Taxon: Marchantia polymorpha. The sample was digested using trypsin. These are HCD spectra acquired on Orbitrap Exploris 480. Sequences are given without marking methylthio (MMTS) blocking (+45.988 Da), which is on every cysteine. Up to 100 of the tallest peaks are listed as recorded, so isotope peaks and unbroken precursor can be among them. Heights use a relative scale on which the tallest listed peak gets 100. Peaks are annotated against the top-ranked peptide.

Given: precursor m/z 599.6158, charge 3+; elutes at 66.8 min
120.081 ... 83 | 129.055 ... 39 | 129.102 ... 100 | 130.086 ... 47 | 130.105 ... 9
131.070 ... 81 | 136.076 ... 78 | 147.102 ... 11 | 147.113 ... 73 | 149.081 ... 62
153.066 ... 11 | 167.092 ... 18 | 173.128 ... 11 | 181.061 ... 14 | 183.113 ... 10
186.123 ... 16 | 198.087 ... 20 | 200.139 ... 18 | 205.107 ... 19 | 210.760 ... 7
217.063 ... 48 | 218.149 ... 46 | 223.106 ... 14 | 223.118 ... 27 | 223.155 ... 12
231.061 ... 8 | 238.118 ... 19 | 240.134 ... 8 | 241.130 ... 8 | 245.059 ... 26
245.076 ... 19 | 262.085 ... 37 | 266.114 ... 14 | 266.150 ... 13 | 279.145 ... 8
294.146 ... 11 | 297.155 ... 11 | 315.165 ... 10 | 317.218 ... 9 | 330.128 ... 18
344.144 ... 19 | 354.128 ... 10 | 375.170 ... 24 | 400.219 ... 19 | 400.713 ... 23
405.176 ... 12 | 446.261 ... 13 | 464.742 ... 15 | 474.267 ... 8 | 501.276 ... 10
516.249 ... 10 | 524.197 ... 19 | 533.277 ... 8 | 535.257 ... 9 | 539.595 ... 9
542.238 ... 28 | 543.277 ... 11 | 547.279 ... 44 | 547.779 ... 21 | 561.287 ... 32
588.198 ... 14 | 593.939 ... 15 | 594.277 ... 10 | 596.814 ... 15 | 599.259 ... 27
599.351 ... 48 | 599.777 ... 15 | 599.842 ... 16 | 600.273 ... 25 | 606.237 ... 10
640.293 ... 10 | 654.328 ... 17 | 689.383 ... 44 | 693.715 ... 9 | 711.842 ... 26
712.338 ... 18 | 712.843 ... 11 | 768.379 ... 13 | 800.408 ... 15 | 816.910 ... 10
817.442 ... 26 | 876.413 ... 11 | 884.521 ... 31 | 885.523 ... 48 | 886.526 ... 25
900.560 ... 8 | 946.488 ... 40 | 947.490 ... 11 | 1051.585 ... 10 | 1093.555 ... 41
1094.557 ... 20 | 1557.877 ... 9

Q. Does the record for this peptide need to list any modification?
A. Yes. Reportable: oxidation on M1.

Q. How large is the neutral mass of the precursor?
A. The m/z less the proton mass (1.00728), all multiplied by 3, is 1795.826 Da.

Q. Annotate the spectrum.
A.
m/z 120.081: immonium F
m/z 129.102: y1-18
m/z 130.086: y1-17
m/z 130.105: y1-18 M+1
m/z 147.113: y1
m/z 198.087: b2-64
m/z 200.139: y2-18
m/z 218.149: y2
m/z 231.061: internal DD
m/z 245.059: b2-17
m/z 245.076: internal DE
m/z 262.085: b2
m/z 317.218: y3
m/z 330.128: internal DDV
m/z 344.144: internal LDD
m/z 375.170: b3
m/z 400.219: y7-18(2+)
m/z 400.713: y7-17(2+)
m/z 405.176: internal FEQ
m/z 446.261: y4
m/z 464.742: y8-18(2+)
m/z 543.277: y5-18
m/z 547.279: y9(2+)
m/z 547.779: y9(2+) M+1
m/z 561.287: y5
m/z 588.198: b5-17
m/z 593.939: precursor-17(3+)
m/z 594.277: precursor-17(3+) M+1
m/z 596.814: y10(2+)
m/z 640.293: b6-64
m/z 654.328: y11(2+)
m/z 689.383: y6
m/z 711.842: y12(2+)
m/z 712.338: y12(2+) M+1
m/z 712.843: y12(2+) M+2
m/z 768.379: y13(2+)
m/z 800.408: y7-17
m/z 817.442: y7
m/z 946.488: y8
m/z 947.490: y8 M+1
m/z 1093.555: y9
m/z 1094.557: y9 M+1

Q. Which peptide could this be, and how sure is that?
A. M[+15.9949]NLDDVFEQKDEVAK, 0.99

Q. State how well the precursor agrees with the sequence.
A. The theoretical m/z is 599.6172, which gives an error of -2.4 ppm.

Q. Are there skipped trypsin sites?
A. 1, namely after K10.